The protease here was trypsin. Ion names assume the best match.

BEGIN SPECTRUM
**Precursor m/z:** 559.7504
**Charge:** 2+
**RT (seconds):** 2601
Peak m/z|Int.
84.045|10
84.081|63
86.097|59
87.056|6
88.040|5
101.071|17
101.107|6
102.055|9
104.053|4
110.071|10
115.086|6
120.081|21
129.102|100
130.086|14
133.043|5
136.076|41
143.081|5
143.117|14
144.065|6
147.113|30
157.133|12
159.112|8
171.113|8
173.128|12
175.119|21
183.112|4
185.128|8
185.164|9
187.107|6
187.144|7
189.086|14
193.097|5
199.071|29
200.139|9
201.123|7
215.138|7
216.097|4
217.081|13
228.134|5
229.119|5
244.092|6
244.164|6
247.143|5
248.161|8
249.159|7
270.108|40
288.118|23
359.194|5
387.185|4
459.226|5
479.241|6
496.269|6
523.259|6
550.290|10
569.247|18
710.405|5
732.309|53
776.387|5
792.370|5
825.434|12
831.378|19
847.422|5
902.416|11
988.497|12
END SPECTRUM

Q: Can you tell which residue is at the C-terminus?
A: Arginine, i.e. R.

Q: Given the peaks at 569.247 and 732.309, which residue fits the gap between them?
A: Delta = 163.062; match: tyrosine (Y) (residue mass 163.063).

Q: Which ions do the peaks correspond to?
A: 175.119 = y1+, 569.247 = y4+, 732.309 = y5+, 831.378 = y6+, 902.416 = y7+, 217.081 = b2+, 288.118 = b3+, 387.185 = b4+, 199.071 = b2-H2O+, 270.108 = b3-H2O+, 88.040 = a1+, 189.086 = a2+, 133.043 = imm(C(cam)), 136.076 = imm(Y)

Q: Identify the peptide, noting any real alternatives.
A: DTAVYYC(+57.02)AR, very high

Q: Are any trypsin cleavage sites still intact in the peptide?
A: Zero missed sites.